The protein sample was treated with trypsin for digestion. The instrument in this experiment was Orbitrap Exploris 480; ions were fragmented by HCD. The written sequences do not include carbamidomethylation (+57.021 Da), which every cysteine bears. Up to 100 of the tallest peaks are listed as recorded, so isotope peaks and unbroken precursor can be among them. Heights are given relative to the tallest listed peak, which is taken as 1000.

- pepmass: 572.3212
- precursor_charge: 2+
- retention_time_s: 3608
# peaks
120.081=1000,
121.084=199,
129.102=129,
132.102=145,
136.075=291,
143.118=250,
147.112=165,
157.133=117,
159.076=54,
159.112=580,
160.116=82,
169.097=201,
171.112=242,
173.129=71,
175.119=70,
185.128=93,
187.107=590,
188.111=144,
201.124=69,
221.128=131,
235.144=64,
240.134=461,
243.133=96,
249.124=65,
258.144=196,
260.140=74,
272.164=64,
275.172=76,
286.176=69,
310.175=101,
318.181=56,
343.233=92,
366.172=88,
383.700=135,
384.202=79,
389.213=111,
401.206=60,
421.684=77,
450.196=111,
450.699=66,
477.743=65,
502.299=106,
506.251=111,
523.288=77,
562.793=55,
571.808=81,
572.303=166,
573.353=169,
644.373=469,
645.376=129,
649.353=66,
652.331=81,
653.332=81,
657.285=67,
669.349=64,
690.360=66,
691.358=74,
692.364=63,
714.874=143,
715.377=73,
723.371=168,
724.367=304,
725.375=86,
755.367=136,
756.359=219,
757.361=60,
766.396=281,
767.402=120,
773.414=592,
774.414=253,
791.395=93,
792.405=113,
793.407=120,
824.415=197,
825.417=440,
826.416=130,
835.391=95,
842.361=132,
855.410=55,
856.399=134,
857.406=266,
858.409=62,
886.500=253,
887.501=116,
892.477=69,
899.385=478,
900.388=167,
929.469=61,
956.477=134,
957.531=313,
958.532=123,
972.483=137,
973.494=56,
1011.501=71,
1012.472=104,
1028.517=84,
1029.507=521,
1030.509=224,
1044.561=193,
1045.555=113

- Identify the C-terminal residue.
  It is lysine (K).

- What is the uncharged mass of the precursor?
  (m/z − 1.00728) × 2 = 1142.628 Da.

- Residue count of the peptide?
  Peptide length = 12 residues.

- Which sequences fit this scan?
  VSALEAAINGAK [0.99]

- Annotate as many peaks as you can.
  y1-H2O: 129.102
y1: 147.112
a2: 159.112
a2 M+1: 160.116
b2-H2O: 169.097
b2: 187.107
b2 M+1: 188.111
y2-NH3: 201.124
b3-H2O: 240.134
b3: 258.144
y3: 275.172
y4: 389.213
int. SALE: 401.206
y5: 502.299
y7: 644.373
y7 M+1: 645.376
y8: 773.414
y8 M+1: 774.414
y9: 886.500
y9 M+1: 887.501
y10: 957.531
y10 M+1: 958.532
y11: 1044.561
y11 M+1: 1045.555
Probable second peptide in the scan: LGFTAENVYK, charge 2, m/z 571.30; its peaks: b2 171.112, y2 310.175, b3 318.181, y4 523.288, y5 652.331, y6 723.371, y7 824.415